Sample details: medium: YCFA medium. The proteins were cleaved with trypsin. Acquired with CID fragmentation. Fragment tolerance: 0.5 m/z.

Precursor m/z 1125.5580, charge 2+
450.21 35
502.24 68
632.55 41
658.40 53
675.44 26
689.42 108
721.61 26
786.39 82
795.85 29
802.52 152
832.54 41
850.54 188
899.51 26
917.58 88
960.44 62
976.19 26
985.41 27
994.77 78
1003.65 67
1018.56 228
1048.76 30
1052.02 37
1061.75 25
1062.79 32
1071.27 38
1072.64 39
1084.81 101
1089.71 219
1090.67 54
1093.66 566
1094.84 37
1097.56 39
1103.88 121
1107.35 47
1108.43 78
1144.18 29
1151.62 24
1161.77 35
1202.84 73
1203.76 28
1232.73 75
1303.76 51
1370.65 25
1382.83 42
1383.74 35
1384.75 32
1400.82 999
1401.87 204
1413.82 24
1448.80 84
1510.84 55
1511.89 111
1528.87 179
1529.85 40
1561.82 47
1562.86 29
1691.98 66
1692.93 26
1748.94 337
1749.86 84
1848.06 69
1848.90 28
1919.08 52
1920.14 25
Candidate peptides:
1) M[Oxidation]PSAVGYQPTLATDLGSLQER, 0.99
PTMs: oxidation on M1
Theoretical neutral mass: 2249.0998 Da
Precursor mass error: +0.7 ppm
Intensity explained: 68%
Protein match: ATP synthase subunit beta (atpD, A0A1M6DXH1)
Position in protein: 263-283
Taxon: Butyrivibrio fibrisolvens
Measured neutral mass: 2249.101 Da
Fragment assignments:
m/z 632.55: y5
m/z 689.42: y6
m/z 802.52: y7
m/z 917.58: y8
m/z 1018.56: y9
m/z 1089.71: y10
m/z 1202.84: y11
m/z 1303.76: y12
m/z 1400.82: y13
m/z 1528.87: y14
m/z 1691.98: y15
m/z 1748.94: y16
m/z 1848.06: y17
m/z 1003.65: y19++
m/z 502.24: b5
m/z 850.54: b8
m/z 1161.77: b11
m/z 1232.73: b12
m/z 1448.80: b14
m/z 1561.82: b15
m/z 899.51: y8-H2O
m/z 1072.64: y10-NH3
m/z 1382.83: y13-H2O
m/z 1510.84: y14-H2O
m/z 1511.89: y14-NH3
m/z 832.54: b8-H2O
m/z 1090.67: y10 iso1
m/z 1203.76: y11 iso1
m/z 1401.87: y13 iso1
m/z 1529.85: y14 iso1
m/z 1562.86: b15 iso1
m/z 1692.93: y15 iso1
m/z 1749.86: y16 iso1
m/z 1848.90: y17 iso1